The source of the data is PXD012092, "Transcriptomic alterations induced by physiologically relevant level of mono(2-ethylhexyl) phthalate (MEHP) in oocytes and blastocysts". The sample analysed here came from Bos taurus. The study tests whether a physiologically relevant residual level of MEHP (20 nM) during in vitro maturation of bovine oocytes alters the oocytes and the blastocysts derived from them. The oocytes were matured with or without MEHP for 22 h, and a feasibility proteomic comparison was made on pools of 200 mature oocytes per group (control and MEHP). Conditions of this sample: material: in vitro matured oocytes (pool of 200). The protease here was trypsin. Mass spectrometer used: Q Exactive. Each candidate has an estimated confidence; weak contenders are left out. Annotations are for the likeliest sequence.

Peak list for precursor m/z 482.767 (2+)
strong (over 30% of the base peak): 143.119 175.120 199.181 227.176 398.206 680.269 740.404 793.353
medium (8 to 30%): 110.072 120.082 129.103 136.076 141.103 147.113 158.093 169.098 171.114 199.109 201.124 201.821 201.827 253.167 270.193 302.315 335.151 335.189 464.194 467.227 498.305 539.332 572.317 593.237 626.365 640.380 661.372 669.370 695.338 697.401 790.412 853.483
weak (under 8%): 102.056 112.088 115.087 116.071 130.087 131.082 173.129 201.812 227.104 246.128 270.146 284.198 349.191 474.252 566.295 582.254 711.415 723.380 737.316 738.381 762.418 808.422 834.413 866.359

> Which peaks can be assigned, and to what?
175.120: y1 +R, 467.227: y3 +YE, 582.254: y4 +D, 695.338: y5 +L, 270.193: b2 +LR, 498.305: b4 +LD, 661.372: b5 +Y, 790.412: b6 +E, 158.093: y1-NH3, 834.413: y6-NH3, 253.167: b2-NH3, 762.418: a6, 474.252: parent-NH3++, 102.056: imm(E), 112.088: imm(R-NH3), 136.076: imm(Y)

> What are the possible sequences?
LRLDYER
Match confidence: fairly high, 95%
Also possible: none found